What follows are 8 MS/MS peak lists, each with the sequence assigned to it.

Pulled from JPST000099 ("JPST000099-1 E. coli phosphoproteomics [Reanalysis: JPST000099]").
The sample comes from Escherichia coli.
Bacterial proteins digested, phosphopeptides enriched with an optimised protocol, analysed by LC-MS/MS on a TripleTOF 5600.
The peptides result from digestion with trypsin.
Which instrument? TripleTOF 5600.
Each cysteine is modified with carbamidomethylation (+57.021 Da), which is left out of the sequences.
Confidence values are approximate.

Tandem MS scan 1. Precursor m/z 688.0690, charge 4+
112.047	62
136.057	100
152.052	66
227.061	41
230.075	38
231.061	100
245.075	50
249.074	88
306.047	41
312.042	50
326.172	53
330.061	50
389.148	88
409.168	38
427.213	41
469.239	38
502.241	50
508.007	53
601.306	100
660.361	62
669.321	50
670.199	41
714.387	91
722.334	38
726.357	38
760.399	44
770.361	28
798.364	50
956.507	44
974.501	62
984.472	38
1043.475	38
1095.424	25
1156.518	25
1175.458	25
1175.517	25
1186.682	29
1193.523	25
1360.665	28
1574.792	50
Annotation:
y2 +DD 249.074
y10 1175.458
b3 +CDL 389.148
b4 +L 502.241
b5 +V 601.306
b6 +I 714.387
b13 1574.792
y2-18 231.061
PVE internal 326.172
KPDQ internal 469.239
Putative peptide: CDLLVIKPDQYQTPVELDDEEDD
Reliability: 0.90
Mods: only the fixed ones
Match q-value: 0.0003
Organism: Escherichia coli

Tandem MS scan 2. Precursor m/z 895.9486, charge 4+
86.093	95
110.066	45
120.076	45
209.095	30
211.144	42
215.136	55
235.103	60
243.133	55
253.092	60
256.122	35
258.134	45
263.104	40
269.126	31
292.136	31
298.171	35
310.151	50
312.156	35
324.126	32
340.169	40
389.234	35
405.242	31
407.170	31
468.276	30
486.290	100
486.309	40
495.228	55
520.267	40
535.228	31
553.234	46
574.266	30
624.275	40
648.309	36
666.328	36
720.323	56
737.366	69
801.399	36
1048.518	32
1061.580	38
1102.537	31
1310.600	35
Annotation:
y3 +LEK 389.234
y4 +P 486.290
y9 1061.580
b2 +IE 243.133
b6 666.328
b7 +A 737.366
b10 +PVD 1048.518
b12 +FD 1310.600
b31^3+ 1102.537
y4-18 468.276
b6-18 648.309
b7-17 720.323
a2 215.136
ATH internal 310.151
PVD internal 312.156
Putative peptide: IENATHAPVDFDTNIATTITAHDAGYINQPLEK
Reliability: 0.90
Mods: none
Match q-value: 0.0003
Organism: Escherichia coli

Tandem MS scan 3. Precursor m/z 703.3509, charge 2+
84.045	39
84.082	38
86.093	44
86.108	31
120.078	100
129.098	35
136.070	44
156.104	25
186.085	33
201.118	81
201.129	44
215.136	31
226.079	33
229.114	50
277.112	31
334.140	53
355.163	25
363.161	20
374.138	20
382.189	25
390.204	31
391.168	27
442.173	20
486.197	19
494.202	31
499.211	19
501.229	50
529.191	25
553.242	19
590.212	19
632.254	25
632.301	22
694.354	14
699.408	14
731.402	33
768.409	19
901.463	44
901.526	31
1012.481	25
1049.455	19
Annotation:
y3 +NEK 390.204
y5 +NQ 632.301
y8 +GLV 901.463
b2 +DL 229.114
y4-17 501.229
parent-18^2+ 694.354
immonium E-18 84.045
Putative peptide: DLFEGLVNQNEK
Reliability: 0.90
Mods: none
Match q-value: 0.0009
Organism: Escherichia coli

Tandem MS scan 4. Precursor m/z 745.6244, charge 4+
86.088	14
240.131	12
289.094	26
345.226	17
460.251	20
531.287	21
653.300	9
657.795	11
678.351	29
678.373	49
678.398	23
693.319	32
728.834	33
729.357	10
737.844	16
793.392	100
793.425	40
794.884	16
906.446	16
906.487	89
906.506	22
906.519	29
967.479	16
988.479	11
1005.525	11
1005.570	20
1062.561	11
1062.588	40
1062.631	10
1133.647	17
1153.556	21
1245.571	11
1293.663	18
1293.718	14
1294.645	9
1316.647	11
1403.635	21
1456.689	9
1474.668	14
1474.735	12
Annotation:
y3 +AVR 345.226
y4 +D 460.251
y5 +A 531.287
y6 +F 678.351
y7 +D 793.392
y9 +VI 1005.525
y10 +G 1062.561
b3 +APA 240.131
b14 1403.635
b15 +A 1474.668
b15-18^2+ 728.834
Putative peptide: APAMMAGHSLGEYSALVCAGVIDFADAVR
Reliability: 0.90
Mods: only the fixed ones
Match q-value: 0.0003
Organism: Escherichia coli

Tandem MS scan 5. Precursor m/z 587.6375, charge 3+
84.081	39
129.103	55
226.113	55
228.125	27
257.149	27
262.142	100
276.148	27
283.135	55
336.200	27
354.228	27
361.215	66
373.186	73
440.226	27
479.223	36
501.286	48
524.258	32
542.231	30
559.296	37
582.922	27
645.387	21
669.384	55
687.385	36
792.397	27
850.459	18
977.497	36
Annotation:
y2 +DK 262.142
y3 +V 361.215
y7 792.397
b4 501.286
b6 +VS 687.385
y1-18 129.103
b3-18 336.200
b6-18 669.384
PQFVS internal 559.296
immonium K-17 84.081
Putative peptide: KPQFVSPGQM(+15.99)GNIVDK
Reliability: 0.90
Mods: oxidation on M10
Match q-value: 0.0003
Organism: Escherichia coli

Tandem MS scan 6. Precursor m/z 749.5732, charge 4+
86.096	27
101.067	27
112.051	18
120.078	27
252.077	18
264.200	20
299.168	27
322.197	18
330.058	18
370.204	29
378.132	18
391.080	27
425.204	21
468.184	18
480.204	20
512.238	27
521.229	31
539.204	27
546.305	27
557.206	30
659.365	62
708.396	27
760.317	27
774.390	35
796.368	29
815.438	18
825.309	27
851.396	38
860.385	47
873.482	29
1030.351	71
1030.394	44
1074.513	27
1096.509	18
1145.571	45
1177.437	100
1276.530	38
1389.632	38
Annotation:
y5 659.365
y6 +D 774.390
y9 +SNV 1074.513
y10 +A 1145.571
y12 +ED 1389.632
y14^2+ +AM 796.368
y15^2+ +Q 860.385
b5 468.184
b10 1030.351
b11 +F 1177.437
y15-18^2+ 851.396
DDF internal 378.132
immonium L/I 86.096
immonium F 120.078
Putative peptide: HDGSAATCDDFVQAMEDASNVDLSHFR
Reliability: 0.90
Mods: only the fixed ones
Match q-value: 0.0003
Organism: Escherichia coli

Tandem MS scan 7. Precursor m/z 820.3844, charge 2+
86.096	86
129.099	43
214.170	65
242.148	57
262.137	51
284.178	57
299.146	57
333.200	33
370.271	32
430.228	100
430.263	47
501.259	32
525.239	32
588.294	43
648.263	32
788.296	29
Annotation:
y2 +DK 262.137
y4 +PA 430.228
y5 +A 501.259
y6 +S 588.294
b3 +GAI 242.148
immonium L/I 86.096
Putative peptide: GAIVGM(+15.99)TGYGESAPADK
Reliability: 0.90
Mods: oxidation on M6
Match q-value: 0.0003
Organism: Escherichia coli

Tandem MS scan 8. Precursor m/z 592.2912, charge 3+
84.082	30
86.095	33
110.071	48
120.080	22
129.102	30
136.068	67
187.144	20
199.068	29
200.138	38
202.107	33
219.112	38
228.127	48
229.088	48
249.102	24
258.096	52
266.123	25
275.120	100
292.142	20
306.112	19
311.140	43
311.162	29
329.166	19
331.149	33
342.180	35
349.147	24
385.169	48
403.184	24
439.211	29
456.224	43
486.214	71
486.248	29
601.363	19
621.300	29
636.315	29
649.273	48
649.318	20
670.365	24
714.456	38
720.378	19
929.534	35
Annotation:
y3^2+ +LIK 187.144
y5 +NN 601.363
y6 +L 714.456
y8 +TN 929.534
b2 +HH 275.120
b3 +Q 403.184
y1-18 129.102
b3-18 385.169
b4-98 486.214
b5-98 649.273
immonium L/I 86.095
immonium H 110.071
Putative peptide: HHQT(+79.97)YVTNLNNLIK
Reliability: 0.85
Competing matches: HHQTY(+79.97)VTNLNNLIK, probability 0.10
Mods: phosphorylation on T4
Organism: Escherichia coli